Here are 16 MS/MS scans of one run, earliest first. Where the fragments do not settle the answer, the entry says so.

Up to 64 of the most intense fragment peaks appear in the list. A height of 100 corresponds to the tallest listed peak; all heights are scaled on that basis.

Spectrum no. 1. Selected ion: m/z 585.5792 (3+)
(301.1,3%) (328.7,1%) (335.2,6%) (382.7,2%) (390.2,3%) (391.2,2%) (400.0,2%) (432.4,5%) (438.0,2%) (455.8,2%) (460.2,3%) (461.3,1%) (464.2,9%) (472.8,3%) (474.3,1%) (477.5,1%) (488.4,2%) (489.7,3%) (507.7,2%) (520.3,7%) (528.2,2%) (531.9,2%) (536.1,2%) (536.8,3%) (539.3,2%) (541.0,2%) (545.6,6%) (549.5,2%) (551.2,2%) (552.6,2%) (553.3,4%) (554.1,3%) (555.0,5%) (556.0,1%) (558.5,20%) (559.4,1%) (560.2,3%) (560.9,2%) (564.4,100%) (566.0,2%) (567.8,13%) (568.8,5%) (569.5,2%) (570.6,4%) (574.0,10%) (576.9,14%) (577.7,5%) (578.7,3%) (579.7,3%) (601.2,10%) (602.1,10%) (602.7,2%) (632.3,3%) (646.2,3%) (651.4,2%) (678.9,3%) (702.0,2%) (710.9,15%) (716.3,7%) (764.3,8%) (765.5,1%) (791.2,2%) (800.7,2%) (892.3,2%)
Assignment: [+229.1629]-C[+57.0215]PN[+0.9840]NM[+15.9949]QYHEC[+57.0215]R
Reliability: probable, 90%
Other possibilities: [+229.1629]-C[+57.0215]PNN[+0.9840]M[+15.9949]QYHEC[+57.0215]R [unlikely, 5%]
Too few site-determining ions to place the modification firmly.
Modifications: a TMT 6/10/11-plex tag on the N-terminus, carbamidomethylation on C1, deamidation on N3, oxidation on M5 and carbamidomethylation on C10 | Source protein: Mucin-5AC (MUC5AC, P98088)
Matched peaks (best match):
ion	m/z
y2	335.2
b1	390.2
y3	464.2
y7++	520.3
y4	601.2
b3	602.1
b8++	646.2
b9++	710.9
b4	716.3
y5	764.3
y5 iso1	765.5

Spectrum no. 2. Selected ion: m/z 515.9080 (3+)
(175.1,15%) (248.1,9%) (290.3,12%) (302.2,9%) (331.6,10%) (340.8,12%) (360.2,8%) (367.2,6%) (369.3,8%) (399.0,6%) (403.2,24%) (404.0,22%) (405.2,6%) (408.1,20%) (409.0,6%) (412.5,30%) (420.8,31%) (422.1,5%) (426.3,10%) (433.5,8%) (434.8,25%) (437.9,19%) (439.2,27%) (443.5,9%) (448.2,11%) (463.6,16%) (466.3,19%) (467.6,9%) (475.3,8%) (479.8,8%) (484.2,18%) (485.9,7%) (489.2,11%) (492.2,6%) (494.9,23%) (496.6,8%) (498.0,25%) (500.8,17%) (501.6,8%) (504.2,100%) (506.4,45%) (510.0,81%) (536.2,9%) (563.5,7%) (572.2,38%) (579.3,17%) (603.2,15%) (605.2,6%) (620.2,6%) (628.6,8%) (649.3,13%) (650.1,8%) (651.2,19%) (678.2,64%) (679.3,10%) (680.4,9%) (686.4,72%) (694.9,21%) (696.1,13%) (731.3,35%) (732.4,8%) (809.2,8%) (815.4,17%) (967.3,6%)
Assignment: [+229.1629]-VC[+57.0215]NQHC[+57.0215]DIDR
Reliability: confident, 99%
Modifications: a TMT 6/10/11-plex tag on the N-terminus, carbamidomethylation on C2 and carbamidomethylation on C6 | Source protein: Mucin-5B (MUC5B, Q9HC84)
Matched peaks:
ion	m/z
y1	175.1
y2	290.3
y3	403.2
y6++	408.1
b5++	434.8
b2	489.2
prec-H2O+++	510.0
b7++	572.2
b3	603.2
b8++	628.6
y5	678.2
y5 iso1	679.3
b9++	686.4
b4	731.3
b4 iso1	732.4
y6	815.4

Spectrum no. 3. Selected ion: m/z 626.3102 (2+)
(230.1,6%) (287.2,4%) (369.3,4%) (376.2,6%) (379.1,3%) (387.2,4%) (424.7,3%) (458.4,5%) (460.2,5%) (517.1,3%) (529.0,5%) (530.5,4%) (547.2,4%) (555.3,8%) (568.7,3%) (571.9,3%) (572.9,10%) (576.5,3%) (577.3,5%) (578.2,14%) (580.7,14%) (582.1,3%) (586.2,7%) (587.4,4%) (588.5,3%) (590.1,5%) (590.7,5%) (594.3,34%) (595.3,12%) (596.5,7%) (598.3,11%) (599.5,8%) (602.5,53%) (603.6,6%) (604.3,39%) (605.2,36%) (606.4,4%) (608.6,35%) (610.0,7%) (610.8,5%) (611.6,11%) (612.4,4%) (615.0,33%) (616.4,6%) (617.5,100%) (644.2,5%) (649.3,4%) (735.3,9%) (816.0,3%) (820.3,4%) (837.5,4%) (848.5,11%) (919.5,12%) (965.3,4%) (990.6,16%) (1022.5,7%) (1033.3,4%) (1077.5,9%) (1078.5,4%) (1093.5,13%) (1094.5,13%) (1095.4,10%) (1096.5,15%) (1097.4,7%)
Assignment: [+229.1629]-GQC[+57.0215]C[+57.0215]IAASR
Reliability: probable, 90%
Modifications: a TMT 6/10/11-plex tag on the N-terminus, carbamidomethylation on C3 and carbamidomethylation on C4 | Source protein: Aldehyde dehydrogenase 1A1 (ALDH1A1, P00352)
Matched peaks:
ion	m/z
b1	287.2
a3	547.2
prec-H2O++	617.5
b4	735.3
y7	837.5
b5	848.5
b6	919.5
b7	990.6
b8	1077.5
b8 iso1	1078.5

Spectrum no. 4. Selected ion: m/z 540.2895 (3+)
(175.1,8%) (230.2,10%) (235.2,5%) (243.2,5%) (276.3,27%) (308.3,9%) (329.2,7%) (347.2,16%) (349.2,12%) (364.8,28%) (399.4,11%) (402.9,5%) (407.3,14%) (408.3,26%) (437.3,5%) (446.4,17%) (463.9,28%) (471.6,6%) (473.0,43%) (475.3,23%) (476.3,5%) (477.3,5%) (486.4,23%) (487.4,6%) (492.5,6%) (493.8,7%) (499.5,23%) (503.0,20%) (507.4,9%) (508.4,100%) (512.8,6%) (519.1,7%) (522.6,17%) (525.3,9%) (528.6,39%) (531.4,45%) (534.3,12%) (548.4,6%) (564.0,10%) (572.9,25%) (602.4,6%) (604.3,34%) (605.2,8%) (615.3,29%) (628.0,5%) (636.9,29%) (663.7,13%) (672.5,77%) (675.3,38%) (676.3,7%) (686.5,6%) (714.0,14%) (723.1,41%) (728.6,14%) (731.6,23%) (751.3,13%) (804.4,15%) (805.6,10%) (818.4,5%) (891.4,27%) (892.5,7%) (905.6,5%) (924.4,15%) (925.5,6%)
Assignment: K[+229.1629]QELSEAEQATR
Reliability: probable, 90%
Other possibilities: [+229.1629]-KQELSEAEQATR [unlikely, 5%]
Too few site-determining ions to place the modification firmly.
Modifications: a TMT 6/10/11-plex tag on K1 | Source protein: Complement C3 (C3, P01024)
Matched peaks (best match):
ion	m/z
y1	175.1
y2	276.3
b3++	308.3
y3	347.2
b4++	364.8
y7++	402.9
b5++	408.3
y8-H2O++	437.3
y8++	446.4
b6-H2O++	463.9
b6++	473.0
y4	475.3
y4 iso1	476.3
b2	486.4
b2 iso1	487.4
y9-H2O++	493.8
b7-H2O++	499.5
y9++	503.0
b7++	508.4
prec-H2O+++	534.3
b8-H2O++	564.0
b8++	572.9
y5	604.3
y5 iso1	605.2
b3	615.3
b9-H2O++	628.0
b9++	636.9
b10++	672.5
y6	675.3
y6 iso1	676.3
b11-H2O++	714.0
b11++	723.1
y7	804.4
y8	891.4
y8 iso1	892.5

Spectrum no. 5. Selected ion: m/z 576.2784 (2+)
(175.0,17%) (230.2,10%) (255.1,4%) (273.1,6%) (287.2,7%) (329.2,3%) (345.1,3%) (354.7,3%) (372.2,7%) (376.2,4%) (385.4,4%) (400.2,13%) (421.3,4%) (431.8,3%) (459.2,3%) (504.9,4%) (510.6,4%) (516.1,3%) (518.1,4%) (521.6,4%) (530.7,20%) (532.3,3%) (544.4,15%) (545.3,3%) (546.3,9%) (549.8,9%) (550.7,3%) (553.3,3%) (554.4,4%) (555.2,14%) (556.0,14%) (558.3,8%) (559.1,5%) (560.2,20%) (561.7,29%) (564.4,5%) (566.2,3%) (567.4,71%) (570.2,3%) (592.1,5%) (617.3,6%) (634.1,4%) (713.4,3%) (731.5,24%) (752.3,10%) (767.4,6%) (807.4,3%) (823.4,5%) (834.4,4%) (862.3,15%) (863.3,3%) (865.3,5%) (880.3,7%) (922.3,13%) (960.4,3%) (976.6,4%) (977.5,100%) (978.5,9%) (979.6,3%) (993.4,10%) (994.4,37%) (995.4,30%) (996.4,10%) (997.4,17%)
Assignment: [+229.1629]-GLC[+57.0215]GNMDR
Reliability: confident, 99%
Modifications: a TMT 6/10/11-plex tag on the N-terminus and carbamidomethylation on C3 | Source protein: IgGFc-binding protein (FCGBP, Q9Y6R7)
Matched peaks:
ion	m/z
y1	175.0
y2-NH3	273.1
b1	287.2
a2	372.2
b2	400.2
y3	421.3
y4-NH3	518.1
a3	532.3
b3	560.2
prec-H2O++	567.4
y5	592.1
b4	617.3
b5-H2O	713.4
y6	752.3
b6	862.3
b6 iso1	863.3
y7	865.3
b7-NH3	960.4
b7	977.5
b7 iso1	978.5

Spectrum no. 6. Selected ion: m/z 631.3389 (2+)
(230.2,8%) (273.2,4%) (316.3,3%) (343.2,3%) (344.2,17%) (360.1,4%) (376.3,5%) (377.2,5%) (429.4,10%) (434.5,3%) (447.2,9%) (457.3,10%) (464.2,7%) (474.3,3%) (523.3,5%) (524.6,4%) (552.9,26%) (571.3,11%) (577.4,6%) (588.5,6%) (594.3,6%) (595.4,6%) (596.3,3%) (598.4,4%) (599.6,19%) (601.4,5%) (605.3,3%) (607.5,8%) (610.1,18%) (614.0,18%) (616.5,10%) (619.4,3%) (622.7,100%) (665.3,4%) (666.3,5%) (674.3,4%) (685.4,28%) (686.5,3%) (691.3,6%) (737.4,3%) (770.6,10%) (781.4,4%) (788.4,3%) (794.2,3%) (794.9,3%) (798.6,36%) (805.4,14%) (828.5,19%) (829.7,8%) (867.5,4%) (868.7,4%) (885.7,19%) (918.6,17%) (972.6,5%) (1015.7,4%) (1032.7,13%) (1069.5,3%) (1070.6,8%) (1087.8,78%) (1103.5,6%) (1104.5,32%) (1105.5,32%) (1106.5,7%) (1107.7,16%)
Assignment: [+229.1629]-NLNNISSDR
Reliability: confident, 99%
Modifications: a TMT 6/10/11-plex tag on the N-terminus | Source protein: BPI fold-containing family B member 1 (BPIFB1, Q8TDL5)
Matched peaks:
ion	m/z
y2-NH3	273.2
a1	316.3
b1	344.2
y3-NH3	360.1
y3	377.2
a2	429.4
y4-NH3	447.2
b2	457.3
y4	464.2
b3	571.3
y5	577.4
prec-H2O++	622.7
y6-NH3	674.3
b4	685.4
b4 iso1	686.5
y6	691.3
b5-NH3	781.4
y7-NH3	788.4
b5	798.6
y7	805.4
b6-H2O	867.5
y8	918.6
b7	972.6
b8-H2O	1069.5
b8-NH3	1070.6
b8	1087.8

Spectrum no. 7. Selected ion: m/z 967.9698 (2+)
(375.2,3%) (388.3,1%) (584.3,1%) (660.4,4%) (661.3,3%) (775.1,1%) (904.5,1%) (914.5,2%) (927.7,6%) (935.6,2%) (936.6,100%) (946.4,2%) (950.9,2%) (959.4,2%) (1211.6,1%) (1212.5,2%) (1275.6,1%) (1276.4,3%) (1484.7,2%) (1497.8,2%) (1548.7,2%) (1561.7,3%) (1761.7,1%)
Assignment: [+229.1629]-GTPVAQM[+15.9949]TEDAVDAER
Reliability: probable, 90%
Modifications: a TMT 6/10/11-plex tag on the N-terminus and oxidation on M7 | Source protein: Complement C3 (C3, P01024)
Matched peaks:
ion	m/z
y3	375.2
b2	388.3
y6	660.4
b10	1275.6

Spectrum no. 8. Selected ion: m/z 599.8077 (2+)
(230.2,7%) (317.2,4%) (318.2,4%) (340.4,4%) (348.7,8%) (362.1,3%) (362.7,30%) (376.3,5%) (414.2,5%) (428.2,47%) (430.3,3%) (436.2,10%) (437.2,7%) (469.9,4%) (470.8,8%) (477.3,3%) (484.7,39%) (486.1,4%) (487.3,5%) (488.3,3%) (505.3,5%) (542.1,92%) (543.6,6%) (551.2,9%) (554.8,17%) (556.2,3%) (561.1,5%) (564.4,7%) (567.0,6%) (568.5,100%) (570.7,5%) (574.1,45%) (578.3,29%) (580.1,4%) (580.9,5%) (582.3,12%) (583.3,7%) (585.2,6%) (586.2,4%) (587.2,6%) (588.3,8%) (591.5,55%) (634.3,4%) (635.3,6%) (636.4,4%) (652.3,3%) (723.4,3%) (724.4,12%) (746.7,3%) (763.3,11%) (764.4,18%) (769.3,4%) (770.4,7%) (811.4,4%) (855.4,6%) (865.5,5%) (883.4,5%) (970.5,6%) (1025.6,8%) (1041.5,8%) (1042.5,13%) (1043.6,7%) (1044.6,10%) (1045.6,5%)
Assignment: [+229.1629]-SIGFETC[+57.0215]R
Reliability: possible, 40%
Matched peaks:
ion	m/z
b2	430.3
y3	436.2
b3	487.3
b4	634.3
b5	763.3
y6	769.3
y7-NH3	865.5

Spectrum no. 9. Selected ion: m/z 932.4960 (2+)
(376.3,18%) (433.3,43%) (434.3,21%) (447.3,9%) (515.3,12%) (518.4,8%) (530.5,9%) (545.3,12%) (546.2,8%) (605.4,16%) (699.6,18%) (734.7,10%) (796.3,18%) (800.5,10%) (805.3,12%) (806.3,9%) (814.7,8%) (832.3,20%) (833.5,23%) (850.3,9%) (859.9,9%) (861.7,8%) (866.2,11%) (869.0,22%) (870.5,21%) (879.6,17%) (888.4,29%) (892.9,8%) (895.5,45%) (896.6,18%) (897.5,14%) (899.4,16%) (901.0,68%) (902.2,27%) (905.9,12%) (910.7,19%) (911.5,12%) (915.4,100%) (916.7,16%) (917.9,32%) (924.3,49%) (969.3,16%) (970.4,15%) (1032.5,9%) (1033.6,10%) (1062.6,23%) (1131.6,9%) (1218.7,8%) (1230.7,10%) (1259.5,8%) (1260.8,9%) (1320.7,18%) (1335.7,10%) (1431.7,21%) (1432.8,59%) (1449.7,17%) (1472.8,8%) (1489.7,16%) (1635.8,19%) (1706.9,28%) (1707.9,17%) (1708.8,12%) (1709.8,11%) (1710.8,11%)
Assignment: [+229.1629]-WETGEVQAQ[+0.9840]SAAK[+229.1629]
Reliability: probable, 95%
Modifications: a TMT 6/10/11-plex tag on the N-terminus, deamidation on Q9 and a TMT 6/10/11-plex tag on K13 | Source protein: Lymphocyte-specific protein 1 (LSP1, P33241)
Matched peaks:
ion	m/z
y1	376.3
y2	447.3
y3	518.4
b2	545.3
y4	605.4
y5	734.7
y6	805.3
b5	832.3
y8	1032.5
y10	1218.7
b9	1259.5
y12-NH3	1431.7

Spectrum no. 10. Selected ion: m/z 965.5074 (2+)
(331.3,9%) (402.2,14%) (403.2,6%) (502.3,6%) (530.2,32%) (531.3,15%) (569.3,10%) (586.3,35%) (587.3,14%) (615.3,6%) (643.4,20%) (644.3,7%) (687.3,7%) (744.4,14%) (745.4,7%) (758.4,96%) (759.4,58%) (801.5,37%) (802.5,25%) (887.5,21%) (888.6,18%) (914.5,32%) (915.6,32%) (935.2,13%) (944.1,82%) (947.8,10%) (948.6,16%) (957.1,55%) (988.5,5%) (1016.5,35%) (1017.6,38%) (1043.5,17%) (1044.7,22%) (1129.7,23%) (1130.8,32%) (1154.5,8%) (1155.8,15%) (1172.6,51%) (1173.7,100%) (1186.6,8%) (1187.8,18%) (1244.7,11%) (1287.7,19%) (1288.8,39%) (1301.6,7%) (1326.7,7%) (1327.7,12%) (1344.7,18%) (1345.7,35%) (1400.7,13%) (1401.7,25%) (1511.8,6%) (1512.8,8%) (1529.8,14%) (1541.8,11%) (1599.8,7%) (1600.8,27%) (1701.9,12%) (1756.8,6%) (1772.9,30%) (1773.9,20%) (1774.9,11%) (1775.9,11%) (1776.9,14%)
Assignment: [+229.1629]-TAQLDEELGGTPVQSR
Reliability: confident, 99%
Modifications: a TMT 6/10/11-plex tag on the N-terminus | Source protein: Gelsolin (GSN, P06396)
Matched peaks:
ion	m/z
b1	331.3
b2	402.2
a3	502.3
b3	530.2
b3 iso1	531.3
y5-NH3	569.3
y5	586.3
y5 iso1	587.3
a4	615.3
b4	643.4
y6	687.3
y7	744.4
y7 iso1	745.4
b5	758.4
b5 iso1	759.4
y8	801.5
b6	887.5
y9	914.5
a7	988.5
b7	1016.5
y10	1043.5
b8	1129.7
y11-H2O	1154.5
y11	1172.6
b9	1186.6
y12	1287.7
b11-H2O	1326.7
b11-NH3	1327.7
b11	1344.7
y13	1400.7
y14-NH3	1511.8
a13	1512.8
y15	1599.8

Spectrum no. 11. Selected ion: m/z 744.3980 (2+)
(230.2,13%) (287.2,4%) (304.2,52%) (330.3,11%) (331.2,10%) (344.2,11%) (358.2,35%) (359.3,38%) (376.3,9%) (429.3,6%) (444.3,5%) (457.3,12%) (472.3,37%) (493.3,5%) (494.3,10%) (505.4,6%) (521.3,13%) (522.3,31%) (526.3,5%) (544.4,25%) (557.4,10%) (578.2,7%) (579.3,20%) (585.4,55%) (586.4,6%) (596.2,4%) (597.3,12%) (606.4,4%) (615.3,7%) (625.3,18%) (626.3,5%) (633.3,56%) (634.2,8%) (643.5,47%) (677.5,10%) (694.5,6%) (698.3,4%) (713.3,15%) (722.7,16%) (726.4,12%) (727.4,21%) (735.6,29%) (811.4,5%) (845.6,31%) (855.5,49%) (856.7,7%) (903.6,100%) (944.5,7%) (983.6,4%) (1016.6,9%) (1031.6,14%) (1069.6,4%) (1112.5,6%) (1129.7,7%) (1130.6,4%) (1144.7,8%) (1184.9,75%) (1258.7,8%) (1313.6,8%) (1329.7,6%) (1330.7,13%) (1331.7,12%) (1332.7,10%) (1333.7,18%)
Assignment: [+229.1629]-NLSVPDTIDER
Reliability: confident, 99%
Modifications: a TMT 6/10/11-plex tag on the N-terminus
Matched peaks:
ion	m/z
y2-NH3	287.2
y2	304.2
b1	344.2
a2	429.3
b2	457.3
b3-H2O	526.3
b3	544.4
y5-H2O	615.3
b4-H2O	625.3
y5	633.3
y5 iso1	634.2
b4	643.5
prec-H2O++	735.6
y7	845.6
b6	855.5
b6 iso1	856.7
y8	944.5
y9	1031.6
b8	1069.6
y10	1144.7
b10	1313.6

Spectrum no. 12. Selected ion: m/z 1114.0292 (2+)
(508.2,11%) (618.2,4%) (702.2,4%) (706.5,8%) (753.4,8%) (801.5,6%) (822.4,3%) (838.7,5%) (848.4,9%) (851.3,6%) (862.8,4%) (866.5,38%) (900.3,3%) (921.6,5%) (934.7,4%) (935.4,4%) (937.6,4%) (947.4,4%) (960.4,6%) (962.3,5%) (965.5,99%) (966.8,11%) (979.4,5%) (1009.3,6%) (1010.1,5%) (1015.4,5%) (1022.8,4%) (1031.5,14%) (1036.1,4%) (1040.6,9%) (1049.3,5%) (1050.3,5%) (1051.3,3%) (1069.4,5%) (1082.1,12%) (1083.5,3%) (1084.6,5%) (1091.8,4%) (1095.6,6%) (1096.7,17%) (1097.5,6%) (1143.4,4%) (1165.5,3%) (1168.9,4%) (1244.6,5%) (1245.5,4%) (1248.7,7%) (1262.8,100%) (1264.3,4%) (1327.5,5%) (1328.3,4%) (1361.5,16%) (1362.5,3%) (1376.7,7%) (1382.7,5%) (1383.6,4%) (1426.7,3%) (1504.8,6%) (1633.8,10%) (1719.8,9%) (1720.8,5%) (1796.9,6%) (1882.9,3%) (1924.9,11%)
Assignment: [+229.1629]-YDGSTIVPGEQGAEYQHF
Reliability: confident, 99%
Modifications: a TMT 6/10/11-plex tag on the N-terminus | Source protein: Coactosin-like protein (COTL1, Q14019)
Matched peaks:
ion	m/z
b2	508.2
b5	753.4
b6-H2O	848.4
y7	851.3
b6	866.5
a7	937.6
b7-H2O	947.4
y8-NH3	962.3
b7	965.5
y8	979.4
b17++	1031.5
y10	1165.5
y11-H2O	1244.6
b10	1248.7
y11	1262.8
y12	1361.5
y12 iso1	1362.5
b11	1376.7
b13	1504.8
b14	1633.8
y16	1719.8
y16 iso1	1720.8
b15	1796.9
b16	1924.9

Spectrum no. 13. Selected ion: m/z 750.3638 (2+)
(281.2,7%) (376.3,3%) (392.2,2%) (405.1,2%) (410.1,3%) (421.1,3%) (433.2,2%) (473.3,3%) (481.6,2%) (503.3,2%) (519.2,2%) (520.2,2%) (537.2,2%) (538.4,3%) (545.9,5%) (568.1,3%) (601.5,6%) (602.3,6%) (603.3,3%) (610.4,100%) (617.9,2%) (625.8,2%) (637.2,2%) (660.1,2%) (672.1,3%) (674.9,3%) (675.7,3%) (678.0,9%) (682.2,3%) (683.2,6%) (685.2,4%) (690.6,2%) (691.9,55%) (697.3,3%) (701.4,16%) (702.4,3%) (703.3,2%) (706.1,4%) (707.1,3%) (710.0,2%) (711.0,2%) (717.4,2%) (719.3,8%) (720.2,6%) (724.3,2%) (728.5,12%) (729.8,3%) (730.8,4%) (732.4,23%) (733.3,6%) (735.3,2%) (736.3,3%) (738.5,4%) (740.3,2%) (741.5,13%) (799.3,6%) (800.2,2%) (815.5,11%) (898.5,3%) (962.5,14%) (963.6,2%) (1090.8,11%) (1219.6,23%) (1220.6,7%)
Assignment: [+229.1629]-DQEVNFQEYV
Reliability: confident, 99%
Modifications: a TMT 6/10/11-plex tag on the N-terminus | Source protein: Protein S100-A6 (S100A6, P06703)
Matched peaks:
ion	m/z
y2	281.2
y3-H2O	392.2
y3	410.1
b2	473.3
y4	538.4
b3	602.3
b3 iso1	603.3
b4	701.4
b4 iso1	702.4
prec-H2O++	741.5
y6	799.3
y6 iso1	800.2
b5	815.5
y7	898.5
b6	962.5
b6 iso1	963.6
b8	1219.6
b8 iso1	1220.6

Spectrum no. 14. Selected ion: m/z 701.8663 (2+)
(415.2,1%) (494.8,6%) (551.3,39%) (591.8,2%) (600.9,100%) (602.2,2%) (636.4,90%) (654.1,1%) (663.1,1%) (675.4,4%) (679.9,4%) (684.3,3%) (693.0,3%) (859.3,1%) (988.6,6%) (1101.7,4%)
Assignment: [+229.1629]-NEEDAAELVAL
Reliability: probable, 90%
Modifications: a TMT 6/10/11-plex tag on the N-terminus | Source protein: Ubiquitin-like modifier-activating enzyme 1 (UBA1, P22314)
Matched peaks:
ion	m/z
y4	415.2
b3	602.2
prec-H2O++	693.0
b6	859.3
b7	988.6
b8	1101.7

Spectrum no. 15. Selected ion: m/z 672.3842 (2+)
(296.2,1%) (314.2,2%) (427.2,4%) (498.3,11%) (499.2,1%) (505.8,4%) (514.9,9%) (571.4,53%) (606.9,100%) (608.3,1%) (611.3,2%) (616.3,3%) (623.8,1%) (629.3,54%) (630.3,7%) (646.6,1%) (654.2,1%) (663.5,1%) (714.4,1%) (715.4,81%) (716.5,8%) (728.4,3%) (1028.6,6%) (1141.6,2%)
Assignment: [+229.1629]-SDLAVPSELAL
Reliability: probable, 90%
Modifications: a TMT 6/10/11-plex tag on the N-terminus | Source protein: Galectin-3-binding protein (LGALS3BP, Q08380)
Matched peaks:
ion	m/z
y4-H2O	427.2
y6-H2O	611.3
b4	616.3
y6	629.3
y6 iso1	630.3
b5	715.4
b5 iso1	716.5
y7	728.4
b8	1028.6
b9	1141.6

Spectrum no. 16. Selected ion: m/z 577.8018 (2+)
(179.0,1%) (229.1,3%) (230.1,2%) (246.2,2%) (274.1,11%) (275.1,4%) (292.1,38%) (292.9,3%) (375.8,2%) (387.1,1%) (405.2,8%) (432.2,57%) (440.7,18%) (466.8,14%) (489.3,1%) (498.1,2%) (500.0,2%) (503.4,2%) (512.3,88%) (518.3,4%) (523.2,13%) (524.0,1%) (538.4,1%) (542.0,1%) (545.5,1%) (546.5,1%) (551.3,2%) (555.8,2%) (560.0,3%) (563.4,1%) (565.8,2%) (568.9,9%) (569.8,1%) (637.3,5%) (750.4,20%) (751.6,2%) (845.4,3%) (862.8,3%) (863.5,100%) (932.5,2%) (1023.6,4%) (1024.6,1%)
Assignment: [+229.1629]-DYELLC[+57.0215]L
Reliability: confident, 98%
Modifications: a TMT 6/10/11-plex tag on the N-terminus and carbamidomethylation on C6 | Source protein: Serotransferrin (TF, P02787)
Matched peaks:
ion	m/z
y2-H2O	274.1
y2	292.1
y3	405.2
y4	518.3
prec-H2O++	568.9
b3	637.3
b4	750.4
b5-H2O	845.4
b5	863.5
b6	1023.6
b6 iso1	1024.6

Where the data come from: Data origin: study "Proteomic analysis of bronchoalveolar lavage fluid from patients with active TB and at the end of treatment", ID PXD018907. Sample: Homo sapiens. Experimental condition: material: bronchoalveolar lavage fluid supernatant; mixed groups: active TB pretreatment and end of treatment in one TMT set; extract: albumin and IgG depleted, C18 StageTip fractionated peptides; fraction: fraction 2. Proteolysis: trypsin. Instrument: Orbitrap Fusion Lumos; fragmentation: CID. Fragment masses are of low resolution, good to about 0.5 m/z.